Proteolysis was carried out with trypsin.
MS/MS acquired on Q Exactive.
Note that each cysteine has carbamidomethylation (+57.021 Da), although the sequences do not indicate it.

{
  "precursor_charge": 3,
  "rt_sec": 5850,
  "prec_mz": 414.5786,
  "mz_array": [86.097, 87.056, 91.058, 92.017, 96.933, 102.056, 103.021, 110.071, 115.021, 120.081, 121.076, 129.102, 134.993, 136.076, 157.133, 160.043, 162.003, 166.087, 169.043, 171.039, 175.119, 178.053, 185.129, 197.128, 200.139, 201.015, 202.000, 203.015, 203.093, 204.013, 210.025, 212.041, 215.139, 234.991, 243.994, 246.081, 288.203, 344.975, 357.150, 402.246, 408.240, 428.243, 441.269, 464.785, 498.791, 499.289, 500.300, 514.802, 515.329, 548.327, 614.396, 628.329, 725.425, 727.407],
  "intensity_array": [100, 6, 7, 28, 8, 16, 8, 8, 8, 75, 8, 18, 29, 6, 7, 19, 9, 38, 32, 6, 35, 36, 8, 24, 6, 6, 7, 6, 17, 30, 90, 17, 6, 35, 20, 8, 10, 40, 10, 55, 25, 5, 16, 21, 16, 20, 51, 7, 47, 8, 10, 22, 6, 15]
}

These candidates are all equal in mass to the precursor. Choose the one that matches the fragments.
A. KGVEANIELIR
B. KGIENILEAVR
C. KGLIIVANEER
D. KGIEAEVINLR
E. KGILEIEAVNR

Selected: D, KGIEAEVINLR. The counts of b and y ions that match are 2 for A, 2 for B, 1 for C, 9 for D and 1 for E.

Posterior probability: 99%
Explained peaks: 86.097 [imm(L/I)], 402.246 [y_3], 515.329 [y_4], 175.119 [y_1], 628.329 [b_6], 499.289 [b_5], 102.056 [imm(E)], 727.407 [b_7], 288.203 [y_2], 614.396 [y_5], 87.056 [imm(N)], 725.425 [y_6-18], 428.243 [b_4]